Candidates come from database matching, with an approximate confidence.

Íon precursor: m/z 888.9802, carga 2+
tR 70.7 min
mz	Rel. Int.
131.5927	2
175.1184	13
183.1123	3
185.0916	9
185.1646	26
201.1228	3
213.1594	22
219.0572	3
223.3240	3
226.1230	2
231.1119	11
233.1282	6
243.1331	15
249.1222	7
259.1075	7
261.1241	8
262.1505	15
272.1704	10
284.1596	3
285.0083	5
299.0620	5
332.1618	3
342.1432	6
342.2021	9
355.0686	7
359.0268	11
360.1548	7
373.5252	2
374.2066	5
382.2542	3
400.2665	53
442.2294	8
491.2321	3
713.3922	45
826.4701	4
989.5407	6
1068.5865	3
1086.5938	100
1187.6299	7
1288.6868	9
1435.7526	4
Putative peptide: VLEFTTPYLPTDKPR (99%)
Mods: none
Formula: C83H129N19O24
Error: +0.0 ppm
Intensity explained: 79%
Bond coverage: 11 of 14
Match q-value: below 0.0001
Taxon: Priestia megaterium
Measured neutral mass: 1775.946 Da
Order taken from the database: V1-L2, P10-D12
Annotated peaks:
m/z 175.1184: y1
m/z 185.1646: a2
m/z 213.1594: b2
m/z 231.1119: internal FT-H2O
m/z 233.1282: internal PY-CO
m/z 243.1331: internal LE
m/z 249.1222: internal FT
m/z 261.1241: internal PY
m/z 272.1704: y2
m/z 342.2021: b3
m/z 374.2066: internal PYL
m/z 382.2542: y3-H2O
m/z 400.2665: y3
m/z 442.2294: internal PTDK
m/z 713.3922: y6
m/z 826.4701: y7
m/z 989.5407: y8
m/z 1068.5865: y9-H2O
m/z 1086.5938: y9
m/z 1187.6299: y10
m/z 1288.6868: y11
m/z 1435.7526: y12

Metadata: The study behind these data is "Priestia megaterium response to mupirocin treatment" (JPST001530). The material is from Priestia megaterium NBRC 15308 = ATCC 14581. Sample details: strain: NBRC 15308 (ATCC 14581). Digestion protease: trypsin. MS used: Q Exactive.